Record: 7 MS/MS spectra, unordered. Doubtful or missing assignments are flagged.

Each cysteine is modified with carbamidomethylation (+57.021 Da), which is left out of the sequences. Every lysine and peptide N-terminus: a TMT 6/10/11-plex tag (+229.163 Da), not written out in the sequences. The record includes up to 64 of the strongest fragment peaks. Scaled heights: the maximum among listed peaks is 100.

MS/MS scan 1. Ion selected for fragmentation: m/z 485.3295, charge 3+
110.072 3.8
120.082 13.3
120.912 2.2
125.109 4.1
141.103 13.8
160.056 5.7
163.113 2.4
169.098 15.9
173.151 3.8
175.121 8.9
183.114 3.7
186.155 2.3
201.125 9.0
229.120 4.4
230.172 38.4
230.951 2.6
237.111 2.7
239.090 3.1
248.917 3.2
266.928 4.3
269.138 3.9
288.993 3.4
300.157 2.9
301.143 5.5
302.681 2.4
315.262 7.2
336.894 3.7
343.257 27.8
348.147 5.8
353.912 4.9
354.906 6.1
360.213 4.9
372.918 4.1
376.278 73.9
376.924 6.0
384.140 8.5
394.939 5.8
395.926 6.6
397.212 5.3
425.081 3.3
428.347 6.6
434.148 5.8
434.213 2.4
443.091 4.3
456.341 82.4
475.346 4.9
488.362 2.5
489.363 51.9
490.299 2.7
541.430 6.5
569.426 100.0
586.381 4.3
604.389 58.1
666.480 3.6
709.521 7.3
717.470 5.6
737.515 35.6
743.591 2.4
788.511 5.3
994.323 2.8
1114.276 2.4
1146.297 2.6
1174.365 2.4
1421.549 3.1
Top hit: LLIPAIDLK
Posterior probability: 99%
Modifications: only the fixed ones
Calculated mass: 1452.9685 Da
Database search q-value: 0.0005
Order not fixed by the main ion series: none
Assignments:
110.072 3.8 [unassigned]
120.082 13.3 [unassigned]
120.912 2.2 [unassigned]
125.109 4.1 [unassigned]
141.103 13.8 [int. PA-28]
160.056 5.7 [unassigned]
163.113 2.4 [unassigned]
169.098 15.9 [int. PA]
173.151 3.8 [unassigned]
175.121 8.9 [unassigned]
183.114 3.7 [unassigned]
186.155 2.3 [unassigned]
201.125 9.0 [int. ID-28]
229.120 4.4 [int. ID]
230.172 38.4 [intact tag]
230.951 2.6 [unassigned]
237.111 2.7 [unassigned]
239.090 3.1 [unassigned]
248.917 3.2 [unassigned]
266.928 4.3 [unassigned]
269.138 3.9 [unassigned]
288.993 3.4 [unassigned]
300.157 2.9 [int. AID]
301.143 5.5 [unassigned]
302.681 2.4 [unassigned]
315.262 7.2 [a1]
336.894 3.7 [unassigned]
343.257 27.8 [b1]
348.147 5.8 [unassigned]
353.912 4.9 [unassigned]
354.906 6.1 [unassigned]
360.213 4.9 [unassigned]
372.918 4.1 [unassigned]
376.278 73.9 [y1]
376.924 6.0 [unassigned]
384.140 8.5 [unassigned]
394.939 5.8 [unassigned]
395.926 6.6 [unassigned]
397.212 5.3 [int. PAID]
425.081 3.3 [unassigned]
428.347 6.6 [a2]
434.148 5.8 [unassigned]
434.213 2.4 [unassigned]
443.091 4.3 [unassigned]
456.341 82.4 [b2]
475.346 4.9 [unassigned]
488.362 2.5 [unassigned]
489.363 51.9 [y2]
490.299 2.7 [unassigned]
541.430 6.5 [a3]
569.426 100.0 [b3]
586.381 4.3 [y3-18]
604.389 58.1 [y3]
666.480 3.6 [b4]
709.521 7.3 [a5]
717.470 5.6 [y4]
737.515 35.6 [b5]
743.591 2.4 [unassigned]
788.511 5.3 [y5]
994.323 2.8 [unassigned]
1114.276 2.4 [unassigned]
1146.297 2.6 [unassigned]
1174.365 2.4 [unassigned]
1421.549 3.1 [unassigned]

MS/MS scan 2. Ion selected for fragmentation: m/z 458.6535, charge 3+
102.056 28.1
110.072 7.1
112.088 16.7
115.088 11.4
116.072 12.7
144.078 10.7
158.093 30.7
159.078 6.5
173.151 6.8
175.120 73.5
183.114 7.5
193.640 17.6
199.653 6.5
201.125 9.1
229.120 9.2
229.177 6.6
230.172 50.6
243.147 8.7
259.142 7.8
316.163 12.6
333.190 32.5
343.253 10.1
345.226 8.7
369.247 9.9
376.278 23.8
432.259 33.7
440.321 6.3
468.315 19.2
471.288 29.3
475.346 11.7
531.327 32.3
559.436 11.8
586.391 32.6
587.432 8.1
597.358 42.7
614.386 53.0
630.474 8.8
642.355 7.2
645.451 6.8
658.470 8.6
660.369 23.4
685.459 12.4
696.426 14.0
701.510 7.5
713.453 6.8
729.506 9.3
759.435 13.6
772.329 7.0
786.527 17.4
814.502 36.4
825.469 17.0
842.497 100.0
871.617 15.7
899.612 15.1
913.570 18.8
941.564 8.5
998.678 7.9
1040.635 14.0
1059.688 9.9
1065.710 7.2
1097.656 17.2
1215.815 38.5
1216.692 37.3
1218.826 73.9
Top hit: KAAGIVK
Posterior probability: 90%
Modifications: only the fixed ones
Calculated mass: 1372.9375 Da
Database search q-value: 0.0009
Order not fixed by the main ion series: none
Assignments:
102.056 28.1 [unassigned]
110.072 7.1 [unassigned]
112.088 16.7 [unassigned]
115.088 11.4 [unassigned]
116.072 12.7 [unassigned]
144.078 10.7 [unassigned]
158.093 30.7 [unassigned]
159.078 6.5 [unassigned]
173.151 6.8 [unassigned]
175.120 73.5 [unassigned]
183.114 7.5 [unassigned]
193.640 17.6 [unassigned]
199.653 6.5 [unassigned]
201.125 9.1 [unassigned]
229.120 9.2 [unassigned]
229.177 6.6 [unassigned]
230.172 50.6 [intact tag]
243.147 8.7 [unassigned]
259.142 7.8 [unassigned]
316.163 12.6 [unassigned]
333.190 32.5 [unassigned]
343.253 10.1 [unassigned]
345.226 8.7 [unassigned]
369.247 9.9 [unassigned]
376.278 23.8 [y1]
432.259 33.7 [unassigned]
440.321 6.3 [unassigned]
468.315 19.2 [unassigned]
471.288 29.3 [unassigned]
475.346 11.7 [y2]
531.327 32.3 [unassigned]
559.436 11.8 [a1]
586.391 32.6 [unassigned]
587.432 8.1 [b1]
597.358 42.7 [unassigned]
614.386 53.0 [unassigned]
630.474 8.8 [a2]
642.355 7.2 [unassigned]
645.451 6.8 [y4]
658.470 8.6 [b2]
660.369 23.4 [unassigned]
685.459 12.4 [unassigned]
696.426 14.0 [unassigned]
701.510 7.5 [a3]
713.453 6.8 [unassigned]
729.506 9.3 [b3]
759.435 13.6 [unassigned]
772.329 7.0 [unassigned]
786.527 17.4 [b4]
814.502 36.4 [unassigned]
825.469 17.0 [unassigned]
842.497 100.0 [unassigned]
871.617 15.7 [a5]
899.612 15.1 [b5]
913.570 18.8 [unassigned]
941.564 8.5 [unassigned]
998.678 7.9 [b6]
1040.635 14.0 [unassigned]
1059.688 9.9 [unassigned]
1065.710 7.2 [unassigned]
1097.656 17.2 [unassigned]
1215.815 38.5 [unassigned]
1216.692 37.3 [unassigned]
1218.826 73.9 [unassigned]

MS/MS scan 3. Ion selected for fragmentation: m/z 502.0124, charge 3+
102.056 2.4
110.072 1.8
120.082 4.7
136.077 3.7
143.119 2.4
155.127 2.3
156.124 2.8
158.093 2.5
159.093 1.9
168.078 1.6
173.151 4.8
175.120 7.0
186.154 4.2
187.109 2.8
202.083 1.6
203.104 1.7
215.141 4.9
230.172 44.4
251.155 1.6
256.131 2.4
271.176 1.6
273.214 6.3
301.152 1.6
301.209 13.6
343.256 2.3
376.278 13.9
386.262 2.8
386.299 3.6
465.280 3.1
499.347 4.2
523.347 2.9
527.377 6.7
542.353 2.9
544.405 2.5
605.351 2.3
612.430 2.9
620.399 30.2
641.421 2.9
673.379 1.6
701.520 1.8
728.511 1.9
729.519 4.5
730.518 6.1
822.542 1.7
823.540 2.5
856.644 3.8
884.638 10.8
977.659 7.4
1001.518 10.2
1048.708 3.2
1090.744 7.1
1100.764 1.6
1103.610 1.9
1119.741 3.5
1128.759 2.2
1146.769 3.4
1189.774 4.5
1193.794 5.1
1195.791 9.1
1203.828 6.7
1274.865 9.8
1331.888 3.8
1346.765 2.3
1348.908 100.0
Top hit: ALLKMLK
Posterior probability: 98%
Modifications: only the fixed ones
Calculated mass: 1503.0191 Da
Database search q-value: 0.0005
Order not fixed by the main ion series: M5-L6
Assignments:
102.056 2.4 [unassigned]
110.072 1.8 [unassigned]
120.082 4.7 [unassigned]
136.077 3.7 [unassigned]
143.119 2.4 [unassigned]
155.127 2.3 [unassigned]
156.124 2.8 [unassigned]
158.093 2.5 [unassigned]
159.093 1.9 [unassigned]
168.078 1.6 [unassigned]
173.151 4.8 [unassigned]
175.120 7.0 [unassigned]
186.154 4.2 [unassigned]
187.109 2.8 [unassigned]
202.083 1.6 [unassigned]
203.104 1.7 [unassigned]
215.141 4.9 [unassigned]
230.172 44.4 [intact tag]
251.155 1.6 [unassigned]
256.131 2.4 [unassigned]
271.176 1.6 [unassigned]
273.214 6.3 [a1]
301.152 1.6 [unassigned]
301.209 13.6 [b1]
343.256 2.3 [unassigned]
376.278 13.9 [y1]
386.262 2.8 [unassigned]
386.299 3.6 [a2]
465.280 3.1 [unassigned]
499.347 4.2 [unassigned]
523.347 2.9 [unassigned]
527.377 6.7 [b3]
542.353 2.9 [unassigned]
544.405 2.5 [unassigned]
605.351 2.3 [unassigned]
612.430 2.9 [unassigned]
620.399 30.2 [y3]
641.421 2.9 [unassigned]
673.379 1.6 [unassigned]
701.520 1.8 [unassigned]
728.511 1.9 [unassigned]
729.519 4.5 [unassigned]
730.518 6.1 [unassigned]
822.542 1.7 [unassigned]
823.540 2.5 [unassigned]
856.644 3.8 [a4]
884.638 10.8 [b4]
977.659 7.4 [y4]
1001.518 10.2 [unassigned]
1048.708 3.2 [unassigned]
1090.744 7.1 [y5]
1100.764 1.6 [a6]
1103.610 1.9 [unassigned]
1119.741 3.5 [unassigned]
1128.759 2.2 [b6]
1146.769 3.4 [unassigned]
1189.774 4.5 [unassigned]
1193.794 5.1 [unassigned]
1195.791 9.1 [unassigned]
1203.828 6.7 [y6]
1274.865 9.8 [unassigned]
1331.888 3.8 [unassigned]
1346.765 2.3 [unassigned]
1348.908 100.0 [unassigned]

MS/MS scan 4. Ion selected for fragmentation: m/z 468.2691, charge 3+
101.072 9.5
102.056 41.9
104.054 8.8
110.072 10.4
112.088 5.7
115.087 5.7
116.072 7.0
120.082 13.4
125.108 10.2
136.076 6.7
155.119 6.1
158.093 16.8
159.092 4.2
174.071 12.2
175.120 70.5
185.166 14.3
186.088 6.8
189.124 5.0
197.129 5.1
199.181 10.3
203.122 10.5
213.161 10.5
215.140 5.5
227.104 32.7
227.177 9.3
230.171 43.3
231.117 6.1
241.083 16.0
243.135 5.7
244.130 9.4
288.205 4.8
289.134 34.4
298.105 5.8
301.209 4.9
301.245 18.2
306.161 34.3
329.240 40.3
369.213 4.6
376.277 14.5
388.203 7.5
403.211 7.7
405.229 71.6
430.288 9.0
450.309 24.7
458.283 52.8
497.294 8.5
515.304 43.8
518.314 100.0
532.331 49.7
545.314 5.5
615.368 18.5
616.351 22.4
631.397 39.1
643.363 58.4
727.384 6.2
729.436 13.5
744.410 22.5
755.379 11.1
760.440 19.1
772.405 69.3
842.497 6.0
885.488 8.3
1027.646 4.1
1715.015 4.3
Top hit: VEGQELLVMR
Posterior probability: 99%
Modifications: only the fixed ones
Calculated mass: 1401.7853 Da
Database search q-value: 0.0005
Order not fixed by the main ion series: none
Assignments:
101.072 9.5 [Imm-Q]
102.056 41.9 [Imm-E]
104.054 8.8 [Imm-M]
110.072 10.4 [unassigned]
112.088 5.7 [Imm-R-17]
115.087 5.7 [unassigned]
116.072 7.0 [unassigned]
120.082 13.4 [unassigned]
125.108 10.2 [unassigned]
136.076 6.7 [unassigned]
155.119 6.1 [unassigned]
158.093 16.8 [y1-17]
159.092 4.2 [unassigned]
174.071 12.2 [unassigned]
175.120 70.5 [y1]
185.166 14.3 [int. LV-28]
186.088 6.8 [int. GQ]
189.124 5.0 [unassigned]
197.129 5.1 [unassigned]
199.181 10.3 [int. LL-28]
203.122 10.5 [int. VM-28]
213.161 10.5 [int. LV]
215.140 5.5 [int. EL-28]
227.104 32.7 [unassigned]
227.177 9.3 [int. LL]
230.171 43.3 [intact tag]
231.117 6.1 [int. VM]
241.083 16.0 [unassigned]
243.135 5.7 [int. EL]
244.130 9.4 [unassigned]
288.205 4.8 [unassigned]
289.134 34.4 [y2-17]
298.105 5.8 [unassigned]
301.209 4.9 [unassigned]
301.245 18.2 [a1]
306.161 34.3 [y2]
329.240 40.3 [b1]
369.213 4.6 [unassigned]
376.277 14.5 [unassigned]
388.203 7.5 [y3-17]
403.211 7.7 [unassigned]
405.229 71.6 [y3]
430.288 9.0 [a2]
450.309 24.7 [unassigned]
458.283 52.8 [b2]
497.294 8.5 [b3-18]
515.304 43.8 [b3]
518.314 100.0 [y4]
532.331 49.7 [unassigned]
545.314 5.5 [unassigned]
615.368 18.5 [a4]
616.351 22.4 [unassigned]
631.397 39.1 [y5]
643.363 58.4 [b4]
727.384 6.2 [unassigned]
729.436 13.5 [unassigned]
744.410 22.5 [a5]
755.379 11.1 [b5-17]
760.440 19.1 [y6]
772.405 69.3 [b5]
842.497 6.0 [unassigned]
885.488 8.3 [b6]
1027.646 4.1 [unassigned]
1715.015 4.3 [unassigned]

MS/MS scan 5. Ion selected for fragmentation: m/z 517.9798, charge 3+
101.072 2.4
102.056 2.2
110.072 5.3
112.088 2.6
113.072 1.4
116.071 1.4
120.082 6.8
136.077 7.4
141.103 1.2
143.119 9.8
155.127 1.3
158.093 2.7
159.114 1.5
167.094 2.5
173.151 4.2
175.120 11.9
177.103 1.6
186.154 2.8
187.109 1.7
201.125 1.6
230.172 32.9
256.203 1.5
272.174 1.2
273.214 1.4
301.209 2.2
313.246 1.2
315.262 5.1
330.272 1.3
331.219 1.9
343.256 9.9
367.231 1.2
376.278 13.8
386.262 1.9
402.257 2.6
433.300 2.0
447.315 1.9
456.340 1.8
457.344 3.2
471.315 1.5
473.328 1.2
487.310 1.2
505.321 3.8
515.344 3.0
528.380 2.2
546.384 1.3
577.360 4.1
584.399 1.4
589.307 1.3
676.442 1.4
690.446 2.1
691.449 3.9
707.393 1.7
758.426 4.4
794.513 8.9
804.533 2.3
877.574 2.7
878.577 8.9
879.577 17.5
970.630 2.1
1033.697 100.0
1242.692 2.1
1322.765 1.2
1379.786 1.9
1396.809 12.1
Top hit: TALQDYVKR
Posterior probability: 90%
Modifications: only the fixed ones
Calculated mass: 1550.9186 Da
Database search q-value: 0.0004
Order not fixed by the main ion series: Q4-D5, Y6-K8
Assignments:
101.072 2.4 [Imm-Q]
102.056 2.2 [unassigned]
110.072 5.3 [unassigned]
112.088 2.6 [Imm-R-17]
113.072 1.4 [unassigned]
116.071 1.4 [unassigned]
120.082 6.8 [unassigned]
136.077 7.4 [Imm-Y]
141.103 1.2 [unassigned]
143.119 9.8 [unassigned]
155.127 1.3 [unassigned]
158.093 2.7 [y1-17]
159.114 1.5 [unassigned]
167.094 2.5 [unassigned]
173.151 4.2 [unassigned]
175.120 11.9 [y1]
177.103 1.6 [unassigned]
186.154 2.8 [unassigned]
187.109 1.7 [unassigned]
201.125 1.6 [unassigned]
230.172 32.9 [intact tag]
256.203 1.5 [unassigned]
272.174 1.2 [unassigned]
273.214 1.4 [unassigned]
301.209 2.2 [unassigned]
313.246 1.2 [unassigned]
315.262 5.1 [unassigned]
330.272 1.3 [unassigned]
331.219 1.9 [b1]
343.256 9.9 [unassigned]
367.231 1.2 [unassigned]
376.278 13.8 [unassigned]
386.262 1.9 [unassigned]
402.257 2.6 [b2]
433.300 2.0 [unassigned]
447.315 1.9 [unassigned]
456.340 1.8 [unassigned]
457.344 3.2 [unassigned]
471.315 1.5 [unassigned]
473.328 1.2 [unassigned]
487.310 1.2 [unassigned]
505.321 3.8 [unassigned]
515.344 3.0 [b3]
528.380 2.2 [unassigned]
546.384 1.3 [unassigned]
577.360 4.1 [unassigned]
584.399 1.4 [unassigned]
589.307 1.3 [unassigned]
676.442 1.4 [unassigned]
690.446 2.1 [unassigned]
691.449 3.9 [unassigned]
707.393 1.7 [unassigned]
758.426 4.4 [b5]
794.513 8.9 [y4]
804.533 2.3 [unassigned]
877.574 2.7 [unassigned]
878.577 8.9 [unassigned]
879.577 17.5 [unassigned]
970.630 2.1 [unassigned]
1033.697 100.0 [unassigned]
1242.692 2.1 [unassigned]
1322.765 1.2 [unassigned]
1379.786 1.9 [unassigned]
1396.809 12.1 [unassigned]

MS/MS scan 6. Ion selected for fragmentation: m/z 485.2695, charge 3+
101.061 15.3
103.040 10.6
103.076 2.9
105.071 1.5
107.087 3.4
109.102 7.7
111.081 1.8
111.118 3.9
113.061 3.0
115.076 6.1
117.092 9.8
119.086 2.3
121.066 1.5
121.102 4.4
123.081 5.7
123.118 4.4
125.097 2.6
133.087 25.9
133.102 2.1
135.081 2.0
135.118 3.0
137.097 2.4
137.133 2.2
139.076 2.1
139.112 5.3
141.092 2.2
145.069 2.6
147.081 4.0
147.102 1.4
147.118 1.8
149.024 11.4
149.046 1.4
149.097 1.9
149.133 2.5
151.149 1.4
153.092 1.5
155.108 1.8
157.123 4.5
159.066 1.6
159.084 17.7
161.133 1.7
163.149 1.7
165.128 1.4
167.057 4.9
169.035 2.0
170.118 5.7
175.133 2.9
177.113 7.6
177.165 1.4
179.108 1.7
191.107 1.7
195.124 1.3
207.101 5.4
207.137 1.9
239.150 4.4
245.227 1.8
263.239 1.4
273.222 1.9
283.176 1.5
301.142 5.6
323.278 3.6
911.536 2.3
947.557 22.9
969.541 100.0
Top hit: no peptide assigned

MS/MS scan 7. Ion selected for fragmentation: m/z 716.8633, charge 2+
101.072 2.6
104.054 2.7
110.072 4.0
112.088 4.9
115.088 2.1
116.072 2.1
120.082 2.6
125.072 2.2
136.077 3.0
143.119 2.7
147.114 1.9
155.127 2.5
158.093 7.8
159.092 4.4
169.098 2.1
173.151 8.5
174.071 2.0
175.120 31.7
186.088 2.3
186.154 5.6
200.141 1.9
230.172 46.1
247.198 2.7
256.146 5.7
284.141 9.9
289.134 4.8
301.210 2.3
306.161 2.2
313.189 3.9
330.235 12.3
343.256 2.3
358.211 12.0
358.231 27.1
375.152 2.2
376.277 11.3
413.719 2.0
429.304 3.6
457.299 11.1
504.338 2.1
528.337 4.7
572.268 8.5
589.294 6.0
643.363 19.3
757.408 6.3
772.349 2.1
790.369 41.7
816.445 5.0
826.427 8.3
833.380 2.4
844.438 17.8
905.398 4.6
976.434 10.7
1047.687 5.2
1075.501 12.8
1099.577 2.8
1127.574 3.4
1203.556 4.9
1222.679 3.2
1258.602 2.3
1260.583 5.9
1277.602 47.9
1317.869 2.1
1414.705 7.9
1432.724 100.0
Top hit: QVADGGSPWMR
Posterior probability: 99%
Modifications: only the fixed ones
Calculated mass: 1431.7132 Da
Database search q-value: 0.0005
Order not fixed by the main ion series: P8-W9
Assignments:
101.072 2.6 [Imm-Q]
104.054 2.7 [Imm-M]
110.072 4.0 [unassigned]
112.088 4.9 [Imm-R-17]
115.088 2.1 [unassigned]
116.072 2.1 [unassigned]
120.082 2.6 [unassigned]
125.072 2.2 [unassigned]
136.077 3.0 [unassigned]
143.119 2.7 [unassigned]
147.114 1.9 [unassigned]
155.127 2.5 [unassigned]
158.093 7.8 [y1-17]
159.092 4.4 [Imm-W]
169.098 2.1 [unassigned]
173.151 8.5 [unassigned]
174.071 2.0 [unassigned]
175.120 31.7 [y1]
186.088 2.3 [unassigned]
186.154 5.6 [unassigned]
200.141 1.9 [unassigned]
230.172 46.1 [intact tag]
247.198 2.7 [unassigned]
256.146 5.7 [int. PW-28]
284.141 9.9 [int. PW]
289.134 4.8 [y2-17]
301.210 2.3 [unassigned]
306.161 2.2 [y2]
313.189 3.9 [unassigned]
330.235 12.3 [a1]
343.256 2.3 [unassigned]
358.211 12.0 [unassigned]
358.231 27.1 [b1]
375.152 2.2 [unassigned]
376.277 11.3 [unassigned]
413.719 2.0 [unassigned]
429.304 3.6 [a2]
457.299 11.1 [b2]
504.338 2.1 [unassigned]
528.337 4.7 [b3]
572.268 8.5 [y4-17]
589.294 6.0 [y4]
643.363 19.3 [b4]
757.408 6.3 [b6]
772.349 2.1 [unassigned]
790.369 41.7 [y7]
816.445 5.0 [a7]
826.427 8.3 [b7-18]
833.380 2.4 [unassigned]
844.438 17.8 [b7]
905.398 4.6 [y8]
976.434 10.7 [y9]
1047.687 5.2 [unassigned]
1075.501 12.8 [y10]
1099.577 2.8 [a9]
1127.574 3.4 [b9]
1203.556 4.9 [unassigned]
1222.679 3.2 [unassigned]
1258.602 2.3 [unassigned]
1260.583 5.9 [unassigned]
1277.602 47.9 [unassigned]
1317.869 2.1 [unassigned]
1414.705 7.9 [unassigned]
1432.724 100.0 [parent]

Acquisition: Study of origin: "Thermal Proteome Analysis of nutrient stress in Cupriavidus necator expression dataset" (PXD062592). Taxon: Cupriavidus necator H16. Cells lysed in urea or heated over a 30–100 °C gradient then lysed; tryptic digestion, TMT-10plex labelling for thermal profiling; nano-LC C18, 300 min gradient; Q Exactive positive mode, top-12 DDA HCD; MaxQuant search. Proteins were digested with trypsin. Mass spectrometer used: Q Exactive. Multiply charged fragments may be listed at their singly charged m/z, since the data were charge-deconvoluted.